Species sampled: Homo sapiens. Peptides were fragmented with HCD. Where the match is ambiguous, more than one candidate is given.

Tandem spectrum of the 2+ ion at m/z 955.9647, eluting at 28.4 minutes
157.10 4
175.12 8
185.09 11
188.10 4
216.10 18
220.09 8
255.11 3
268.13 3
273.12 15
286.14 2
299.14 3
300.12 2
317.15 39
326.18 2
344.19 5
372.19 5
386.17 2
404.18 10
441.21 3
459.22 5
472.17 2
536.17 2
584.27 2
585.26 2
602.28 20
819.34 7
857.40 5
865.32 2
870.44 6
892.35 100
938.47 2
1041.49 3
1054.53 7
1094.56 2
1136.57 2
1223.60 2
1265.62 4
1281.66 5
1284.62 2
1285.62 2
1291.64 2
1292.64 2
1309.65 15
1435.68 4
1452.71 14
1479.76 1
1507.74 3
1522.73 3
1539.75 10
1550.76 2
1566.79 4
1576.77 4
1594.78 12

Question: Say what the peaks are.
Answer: y2 = 220.09, y3 = 317.15, y4 = 404.18, y6 = 602.28, y9 = 857.40, y11 = 1041.49, y13 = 1284.62, y15 = 1452.71, y16 = 1539.75, b2 = 216.10, b3 = 273.12, b4 = 372.19, b5 = 459.22, b9 = 870.44, b11 = 1054.53, b14 = 1309.65, b16 = 1507.74, b17 = 1594.78, y3-H2O = 299.14, y3-NH3 = 300.12, y4-H2O = 386.17, y6-H2O = 584.27, y6-NH3 = 585.26, y15-NH3 = 1435.68, y16-NH3 = 1522.73, b3-H2O = 255.11, b5-H2O = 441.21, b14-H2O = 1291.64, b17-H2O = 1576.77, a2 = 188.10, a4 = 344.19, a14 = 1281.66, a16 = 1479.76, a17 = 1566.79, internal GV = 157.10, internal SP = 185.09, internal PTS-H2O = 268.13, internal PTS = 286.14, y13 iso1 = 1285.62, b14-H2O iso1 = 1292.64

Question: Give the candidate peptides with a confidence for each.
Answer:
#1 NTGVSPASRPSPGTPTSPSN (confidence 99%)

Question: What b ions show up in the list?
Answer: b2, b3, b4, b5, b9, b11, b14, b16 and b17.

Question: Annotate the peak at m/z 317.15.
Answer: The ion y3 gives the peak at m/z 317.15; it corresponds to the last 3 residues (PSN), charge 1+.